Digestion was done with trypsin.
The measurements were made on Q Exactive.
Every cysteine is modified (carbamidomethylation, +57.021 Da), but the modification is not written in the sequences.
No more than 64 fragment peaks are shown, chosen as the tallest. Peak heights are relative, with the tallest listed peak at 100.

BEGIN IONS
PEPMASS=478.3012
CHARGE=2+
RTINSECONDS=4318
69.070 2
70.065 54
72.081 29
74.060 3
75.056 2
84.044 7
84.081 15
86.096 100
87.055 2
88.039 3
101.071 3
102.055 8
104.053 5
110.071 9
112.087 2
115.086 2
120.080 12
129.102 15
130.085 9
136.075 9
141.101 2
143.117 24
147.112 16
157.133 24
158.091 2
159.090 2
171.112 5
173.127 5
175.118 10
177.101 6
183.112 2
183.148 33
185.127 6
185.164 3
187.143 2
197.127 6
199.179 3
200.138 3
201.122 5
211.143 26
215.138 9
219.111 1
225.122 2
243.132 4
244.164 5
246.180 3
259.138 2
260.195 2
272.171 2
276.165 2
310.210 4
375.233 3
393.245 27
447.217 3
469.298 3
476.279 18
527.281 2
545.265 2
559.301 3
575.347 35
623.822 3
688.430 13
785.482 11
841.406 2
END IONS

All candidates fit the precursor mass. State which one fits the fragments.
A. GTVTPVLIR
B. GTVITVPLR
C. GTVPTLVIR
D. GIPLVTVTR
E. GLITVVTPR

D.

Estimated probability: 99%
Annotated peaks:
m/z 175.118: y1
m/z 276.165: y2
m/z 375.233: y3
m/z 476.279: y4
m/z 575.347: y5
m/z 688.430: y6
m/z 785.482: y7
m/z 393.245: y7²⁺
m/z 171.112: b2
m/z 158.091: y1-NH3
m/z 259.138: y2-NH3
m/z 143.117: a2
m/z 173.127: int. VT-CO
m/z 183.112: int. VT-H2O
m/z 183.148: int. IP-CO
m/z 201.122: int. VT
m/z 211.143: int. IP
m/z 310.210: int. PLV
m/z 70.065: imm(P)
m/z 72.081: imm(V)
m/z 74.060: imm(T)
m/z 86.096: imm(L/I)
m/z 112.087: imm(R-NH3)